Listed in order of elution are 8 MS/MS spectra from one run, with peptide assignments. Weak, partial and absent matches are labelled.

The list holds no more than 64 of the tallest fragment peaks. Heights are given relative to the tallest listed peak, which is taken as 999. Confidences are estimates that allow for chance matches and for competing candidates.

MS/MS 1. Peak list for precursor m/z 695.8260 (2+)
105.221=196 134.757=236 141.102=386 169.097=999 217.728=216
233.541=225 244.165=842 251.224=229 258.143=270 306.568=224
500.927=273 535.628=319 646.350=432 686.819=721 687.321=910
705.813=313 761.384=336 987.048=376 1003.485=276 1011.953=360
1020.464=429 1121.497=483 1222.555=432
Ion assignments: 646.350 (y5) | 761.384 (y6) | 1020.464 (y9) | 1121.497 (y10) | 1222.555 (y11) | 169.097 (b2) | 258.143 (y2-H2O) | 141.102 (a2) | 686.819 (precursor-H2O++) | 687.321 (precursor-NH3++)
Best candidate: PATTGSDDVRDEK - 0.90
Modified residues: none
Source protein: Glucose-6-phosphate 1-dehydrogenase X (G6pdx, Q00612)
Measured neutral mass: 1389.637 Da

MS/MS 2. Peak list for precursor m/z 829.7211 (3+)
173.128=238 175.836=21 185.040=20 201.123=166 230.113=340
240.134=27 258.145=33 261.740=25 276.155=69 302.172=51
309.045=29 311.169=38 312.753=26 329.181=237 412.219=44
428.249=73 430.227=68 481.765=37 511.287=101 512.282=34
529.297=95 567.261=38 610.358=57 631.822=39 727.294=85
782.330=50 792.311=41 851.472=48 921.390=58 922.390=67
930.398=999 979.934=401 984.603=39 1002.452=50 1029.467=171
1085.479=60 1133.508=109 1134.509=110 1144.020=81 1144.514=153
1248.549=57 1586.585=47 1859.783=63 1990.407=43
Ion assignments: 276.155 (y2) | 1133.508 (y9) | 567.261 (y9++) | 1859.783 (y16) | 930.398 (y16++) | 979.934 (y17++) | 1029.467 (y18++) | 1144.020 (y20++) | 201.123 (b2) | 302.172 (b3) | 430.227 (b4) | 529.297 (b5) | 258.145 (y2-H2O) | 921.390 (y16-H2O++) | 412.219 (b4-H2O) | 511.287 (b5-H2O) | 610.358 (b6-H2O) | 173.128 (a2) | 230.113 (int. TQ) | 311.169 (int. VTQ-H2O) | 329.181 (int. VTQ) | 428.249 (int. VTQV) | 1134.509 (y9 M+1) | 1144.514 (y20++ M+1)
Best candidate: TVTQVVPAEGQEN[Deamidated]GQREEEEEK - 0.90
Modified residues: deamidation on N13
Source protein: Apoptotic chromatin condensation inducer in the nucleus (Acin1, Q9JIX8)
Measured neutral mass: 2486.141 Da

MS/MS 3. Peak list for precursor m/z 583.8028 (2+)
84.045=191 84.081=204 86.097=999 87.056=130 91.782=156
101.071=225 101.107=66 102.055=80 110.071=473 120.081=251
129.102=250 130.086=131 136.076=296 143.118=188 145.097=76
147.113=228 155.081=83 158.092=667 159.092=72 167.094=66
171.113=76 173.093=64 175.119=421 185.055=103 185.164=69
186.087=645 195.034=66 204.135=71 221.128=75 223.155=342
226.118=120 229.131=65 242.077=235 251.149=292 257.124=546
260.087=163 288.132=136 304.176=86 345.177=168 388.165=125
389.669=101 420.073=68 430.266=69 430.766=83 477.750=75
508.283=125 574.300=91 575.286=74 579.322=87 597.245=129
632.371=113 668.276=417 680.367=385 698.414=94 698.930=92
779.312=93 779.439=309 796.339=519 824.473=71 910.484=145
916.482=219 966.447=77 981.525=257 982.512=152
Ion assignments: 175.119 (y1) | 508.283 (y4) | 579.322 (y5) | 680.367 (y6) | 779.439 (y7) | 910.484 (y8) | 981.525 (y9) | 186.087 (b2) | 257.124 (b3) | 388.165 (b4) | 87.056 (a1) | 158.092 (a2) | 229.131 (a3) | 575.286 (precursor-NH3++) | 136.076 (Imm-Y)
Best candidate: [Carbamidomethyl]-GAAMVTAVAYR - 0.70
Measured neutral mass: 1165.591 Da

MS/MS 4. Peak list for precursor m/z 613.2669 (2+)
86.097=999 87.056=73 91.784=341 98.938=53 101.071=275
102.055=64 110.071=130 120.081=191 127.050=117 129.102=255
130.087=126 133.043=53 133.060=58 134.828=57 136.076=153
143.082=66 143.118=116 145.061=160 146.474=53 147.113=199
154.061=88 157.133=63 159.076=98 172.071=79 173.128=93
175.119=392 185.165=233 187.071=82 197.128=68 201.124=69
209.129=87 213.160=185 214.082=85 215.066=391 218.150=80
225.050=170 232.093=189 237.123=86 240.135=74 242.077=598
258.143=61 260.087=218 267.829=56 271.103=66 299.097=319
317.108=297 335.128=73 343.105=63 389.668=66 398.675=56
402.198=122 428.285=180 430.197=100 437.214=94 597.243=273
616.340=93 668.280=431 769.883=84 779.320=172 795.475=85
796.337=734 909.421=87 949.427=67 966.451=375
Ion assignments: 175.119 (y1) | 437.214 (y3) | 597.243 (y4) | 668.280 (y5) | 796.337 (y6) | 398.675 (y6++) | 909.421 (y7) | 966.451 (y8) | 260.087 (b2) | 317.108 (b3) | 430.197 (b4) | 779.320 (y6-NH3) | 389.668 (y6-H2O++) | 242.077 (b2-H2O) | 299.097 (b3-H2O) | 145.061 (a1) | 232.093 (a2) | 402.198 (a4) | 240.135 (int. SGI-H2O) | 258.143 (int. SGI) | 86.097 (Imm-L/I) | 101.071 (Imm-Q) | 120.081 (Imm-F) | 133.043 (Imm-C(cam))
Best candidate: [Carbamidomethyl]-DSGIQAC[Carbamidomethyl]FDR - 0.65 / D[Carbamidomethyl]SGIQAC[Carbamidomethyl]FDR - 0.05
Measured neutral mass: 1224.519 Da

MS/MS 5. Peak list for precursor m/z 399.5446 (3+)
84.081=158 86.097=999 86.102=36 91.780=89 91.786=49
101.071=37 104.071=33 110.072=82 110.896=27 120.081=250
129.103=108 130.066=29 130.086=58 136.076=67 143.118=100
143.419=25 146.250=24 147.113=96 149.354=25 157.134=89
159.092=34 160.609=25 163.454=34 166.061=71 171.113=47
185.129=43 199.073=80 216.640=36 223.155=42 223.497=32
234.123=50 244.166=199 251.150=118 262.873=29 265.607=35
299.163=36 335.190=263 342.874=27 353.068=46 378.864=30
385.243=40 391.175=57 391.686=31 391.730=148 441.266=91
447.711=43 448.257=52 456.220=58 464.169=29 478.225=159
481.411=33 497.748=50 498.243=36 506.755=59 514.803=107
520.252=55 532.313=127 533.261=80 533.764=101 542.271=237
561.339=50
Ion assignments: no ion series assigned
Best candidate: unassigned
Measured neutral mass: 1195.612 Da

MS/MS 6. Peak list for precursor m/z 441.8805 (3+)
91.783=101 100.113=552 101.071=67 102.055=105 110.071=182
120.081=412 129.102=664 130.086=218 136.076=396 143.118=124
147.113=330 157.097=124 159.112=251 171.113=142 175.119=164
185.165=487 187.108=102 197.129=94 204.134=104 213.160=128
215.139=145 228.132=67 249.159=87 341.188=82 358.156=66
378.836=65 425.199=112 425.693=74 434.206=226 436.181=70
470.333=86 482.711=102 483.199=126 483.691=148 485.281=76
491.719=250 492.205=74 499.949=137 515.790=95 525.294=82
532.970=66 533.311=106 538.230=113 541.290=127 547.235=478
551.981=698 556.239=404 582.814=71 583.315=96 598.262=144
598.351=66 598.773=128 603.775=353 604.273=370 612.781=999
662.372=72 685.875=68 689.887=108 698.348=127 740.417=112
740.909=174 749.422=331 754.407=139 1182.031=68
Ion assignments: 147.113 (y1) | 204.134 (y2) | 434.206 (y7++) | 491.719 (y8++) | 556.239 (y9++) | 612.781 (y10++) | 213.160 (b2) | 129.102 (y1-H2O) | 130.086 (y1-NH3) | 187.108 (y2-NH3) | 425.199 (y7-H2O++) | 425.693 (y7-NH3++) | 482.711 (y8-H2O++) | 547.235 (y9-H2O++) | 603.775 (y10-H2O++) | 604.273 (y10-NH3++) | 185.165 (a2) | 102.055 (Imm-E) | 110.071 (Imm-H) | 120.081 (Imm-F)
Best candidate: VLEDFVEIHGK + a calcium ion in place of two protons (+37.947 Da) (site open) - 0.90
Source protein: Alpha-crystallin A chain (Cryaa, P24622)
Measured neutral mass: 1322.620 Da

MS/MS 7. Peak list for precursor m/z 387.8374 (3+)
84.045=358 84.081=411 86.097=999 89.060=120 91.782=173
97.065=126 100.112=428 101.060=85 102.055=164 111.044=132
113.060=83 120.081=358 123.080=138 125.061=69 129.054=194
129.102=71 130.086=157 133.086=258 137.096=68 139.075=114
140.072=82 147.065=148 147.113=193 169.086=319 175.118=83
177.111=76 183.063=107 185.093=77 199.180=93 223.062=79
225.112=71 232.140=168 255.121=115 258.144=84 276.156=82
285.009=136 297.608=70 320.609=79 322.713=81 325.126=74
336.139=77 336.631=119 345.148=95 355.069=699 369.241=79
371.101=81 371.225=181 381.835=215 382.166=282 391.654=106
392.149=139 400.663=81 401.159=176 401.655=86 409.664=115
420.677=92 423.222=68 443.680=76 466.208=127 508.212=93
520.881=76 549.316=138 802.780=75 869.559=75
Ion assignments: 147.113 (y1) | 276.156 (y2) | 423.222 (y3) | 345.148 (y5++) | 409.664 (y6++) | 466.208 (y7++) | 129.102 (y1-H2O) | 130.086 (y1-NH3) | 258.144 (y2-H2O) | 336.139 (y5-H2O++) | 336.631 (y5-NH3++) | 400.663 (y6-H2O++) | 401.159 (y6-NH3++) | 508.212 (y8-NH3++) | 102.055 (a1) | 381.835 (precursor-H2O+++) | 382.166 (precursor-NH3+++) | 84.045 (Imm-E-H2O) | 84.081 (Imm-K-NH3) | 86.097 (Imm-L/I) | 120.081 (Imm-F)
Best candidate: ETLEEVFEK, carrying a calcium ion in place of two protons (+37.947 Da) at an undetermined site - 0.90
Source protein: Nucleolin (Ncl, P09405)
Measured neutral mass: 1160.490 Da

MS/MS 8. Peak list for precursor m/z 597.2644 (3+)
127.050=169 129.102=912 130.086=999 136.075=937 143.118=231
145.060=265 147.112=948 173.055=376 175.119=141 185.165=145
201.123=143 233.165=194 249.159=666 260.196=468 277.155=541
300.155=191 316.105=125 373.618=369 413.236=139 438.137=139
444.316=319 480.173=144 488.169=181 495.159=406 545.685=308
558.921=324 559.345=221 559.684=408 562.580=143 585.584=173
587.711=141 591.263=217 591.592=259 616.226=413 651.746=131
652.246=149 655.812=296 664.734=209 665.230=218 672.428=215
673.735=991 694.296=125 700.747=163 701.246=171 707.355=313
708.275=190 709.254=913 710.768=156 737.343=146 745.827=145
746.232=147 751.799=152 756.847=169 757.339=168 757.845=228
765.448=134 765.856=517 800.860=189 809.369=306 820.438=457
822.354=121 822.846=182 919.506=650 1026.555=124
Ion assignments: 147.112 (y1) | 260.196 (y2) | 444.316 (y4) | 559.345 (y5) | 672.428 (y6) | 655.812 (y11++) | 737.343 (y12++) | 765.856 (y13++) | 809.369 (y14++) | 558.921 (y15+++) | 173.055 (b2) | 480.173 (b5) | 746.232 (b7) | 129.102 (y1-H2O) | 130.086 (y1-NH3) | 1026.555 (y9-H2O) | 756.847 (y13-H2O++) | 757.339 (y13-NH3++) | 800.860 (y14-NH3++) | 145.060 (a2) | 591.263 (precursor-H2O+++) | 591.592 (precursor-NH3+++) | 300.155 (int. LDA) | 136.075 (Imm-Y) | 757.845 (y13-NH3++ M+1)
Best candidate: DGSGYIDENELDALLK with a calcium ion in place of two protons (+37.947 Da); the site is not settled - 0.90
Source protein: Calretinin (Calb2, Q08331)
Measured neutral mass: 1788.771 Da

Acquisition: The sample originates from Mus musculus. Frozen retinas ground in liquid nitrogen, lysed in SDC buffer, reduced with TCEP, alkylated with chloroacetamide, digested with Lys-C and trypsin, desalted on C18; label-free DDA LC-MS/MS on Q Exactive, MaxQuant/MaxLFQ quantification. Sample details: material: retina; genotype: wild type; health: healthy; time: postnatal day 38; setting: dark rearing to postnatal day 28, then cyclic light rearing for 9 days; sex: male. Protein cleavage by trypsin. Recorded with HCD fragmentation (instrument: Q Exactive).